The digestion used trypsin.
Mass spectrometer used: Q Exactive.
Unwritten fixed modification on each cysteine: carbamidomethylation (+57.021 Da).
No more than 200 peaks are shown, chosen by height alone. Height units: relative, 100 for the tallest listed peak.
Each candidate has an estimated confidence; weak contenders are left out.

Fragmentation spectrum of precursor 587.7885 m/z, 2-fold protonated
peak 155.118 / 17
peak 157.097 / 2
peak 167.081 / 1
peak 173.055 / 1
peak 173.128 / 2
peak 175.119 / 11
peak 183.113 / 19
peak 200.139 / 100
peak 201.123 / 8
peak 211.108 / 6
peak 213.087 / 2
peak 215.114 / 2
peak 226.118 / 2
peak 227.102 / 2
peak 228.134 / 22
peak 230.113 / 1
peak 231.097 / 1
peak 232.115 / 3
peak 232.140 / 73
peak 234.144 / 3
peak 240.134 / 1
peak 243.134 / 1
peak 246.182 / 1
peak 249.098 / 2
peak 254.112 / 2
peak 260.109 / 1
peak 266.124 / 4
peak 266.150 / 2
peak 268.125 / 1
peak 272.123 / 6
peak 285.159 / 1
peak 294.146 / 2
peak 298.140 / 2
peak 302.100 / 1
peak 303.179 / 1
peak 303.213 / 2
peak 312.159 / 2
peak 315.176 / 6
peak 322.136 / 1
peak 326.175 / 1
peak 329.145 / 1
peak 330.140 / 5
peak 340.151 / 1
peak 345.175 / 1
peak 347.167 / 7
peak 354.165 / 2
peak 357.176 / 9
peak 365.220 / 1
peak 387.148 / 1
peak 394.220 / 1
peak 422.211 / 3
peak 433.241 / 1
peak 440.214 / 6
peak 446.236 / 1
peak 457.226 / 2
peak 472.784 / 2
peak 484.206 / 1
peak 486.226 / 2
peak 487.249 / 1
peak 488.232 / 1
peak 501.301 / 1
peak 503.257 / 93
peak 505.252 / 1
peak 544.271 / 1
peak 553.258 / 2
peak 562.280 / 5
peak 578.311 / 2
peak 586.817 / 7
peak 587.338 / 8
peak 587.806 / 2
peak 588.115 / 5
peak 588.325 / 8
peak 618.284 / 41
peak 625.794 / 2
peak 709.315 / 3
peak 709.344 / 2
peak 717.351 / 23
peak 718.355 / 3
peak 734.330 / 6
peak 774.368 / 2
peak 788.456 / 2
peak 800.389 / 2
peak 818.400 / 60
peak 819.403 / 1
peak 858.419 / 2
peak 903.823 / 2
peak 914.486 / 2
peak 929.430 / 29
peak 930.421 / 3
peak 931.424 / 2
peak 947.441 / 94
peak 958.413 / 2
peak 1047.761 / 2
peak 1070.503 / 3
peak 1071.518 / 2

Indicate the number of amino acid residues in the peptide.
Length: 11 residues.

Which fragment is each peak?
200.139: a2, 947.441: y9, 503.257: y5, 232.140: y2, 818.400: y8, 618.284: y6, 929.430: y9-18, 717.351: y7, 228.134: b2, 183.113: int. TV-18, 175.119: y1, 357.176: b3, 201.123: int. TV, 347.167: y3, 440.214: b4-18, 211.108: b2-17, 272.123: int. VDG, 330.140: y3-17, 930.421: y9-17, 718.355: y7+i, 486.226: y5-17, 213.087: int. ET-18, 157.097: int. GV, 800.389: y8-18, 215.114: y2-17, 931.424: y9-17+i, 173.128: int. TV-28, 173.055: int. DG, 387.148: int. DGVD, 340.151: b3-17, 231.097: int. ET, 446.236: y4, 329.145: int. GVDG, 243.134: int. IE, 819.403: y8+i

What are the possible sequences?
- NIETVDGVDGR | confident
Further peaks fit a co-eluting peptide: HQGVMVGMGQKDSYVGDEAQSK (4+), giving 234.144: y2, 266.124: b2, 422.211: b4, 433.241: y4, 553.258: b5, 562.280: y5, 709.344: b7, 734.330: y7